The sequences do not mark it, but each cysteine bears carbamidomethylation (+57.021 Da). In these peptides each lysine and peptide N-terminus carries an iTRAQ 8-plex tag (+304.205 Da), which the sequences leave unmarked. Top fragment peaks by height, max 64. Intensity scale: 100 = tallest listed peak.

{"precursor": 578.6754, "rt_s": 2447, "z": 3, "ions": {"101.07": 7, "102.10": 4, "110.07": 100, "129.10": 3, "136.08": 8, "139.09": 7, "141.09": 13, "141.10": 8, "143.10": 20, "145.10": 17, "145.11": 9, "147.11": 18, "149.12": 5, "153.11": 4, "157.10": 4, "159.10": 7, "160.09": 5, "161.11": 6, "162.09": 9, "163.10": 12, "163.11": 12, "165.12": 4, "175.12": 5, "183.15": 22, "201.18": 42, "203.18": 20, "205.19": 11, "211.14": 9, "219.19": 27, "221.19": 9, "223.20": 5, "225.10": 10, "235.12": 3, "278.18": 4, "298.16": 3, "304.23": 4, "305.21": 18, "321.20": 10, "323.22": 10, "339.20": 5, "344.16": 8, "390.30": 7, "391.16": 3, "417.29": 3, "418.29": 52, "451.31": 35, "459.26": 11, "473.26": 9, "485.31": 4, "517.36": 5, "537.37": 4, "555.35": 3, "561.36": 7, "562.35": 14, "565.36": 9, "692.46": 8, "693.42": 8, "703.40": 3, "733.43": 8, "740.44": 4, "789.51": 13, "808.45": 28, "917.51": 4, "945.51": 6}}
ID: IFQDHPLQK
Estimated confidence: very strong
Elemental formula: C66[13C]14H128N20[15N]2O20 | Calculated mass: 1733.0086 Da | Error: -2.4 ppm | Share of listed intensity explained: 45% | Bond coverage: 7 of 8 | From protein: Band 3 anion transport protein (SLC4A1, P02730) | Residues: 543-551 | Organism: Homo sapiens | Neutral mass: 1733.004 Da | Residues the ladder does not order: L7-Q8
Peak labels:
110.07: imm(H)
418.29: b1
451.31: y1
808.45: b4
305.21: tag ion
562.35: y2-NH3
789.51: y4
565.36: b2
473.26: b5++
693.42: b3
692.46: y3
101.07: imm(Q)
561.36: y2-H2O
390.30: a1
945.51: b5
339.20: internal PLQ
917.51: a5
537.37: a2
391.16: internal FQD

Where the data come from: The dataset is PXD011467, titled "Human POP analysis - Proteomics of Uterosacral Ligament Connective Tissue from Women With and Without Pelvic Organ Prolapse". The material is from Homo sapiens. Experimental condition: material: uterosacral ligament connective tissue. Peptides were produced with trypsin as the protease. Data were collected on Q Exactive.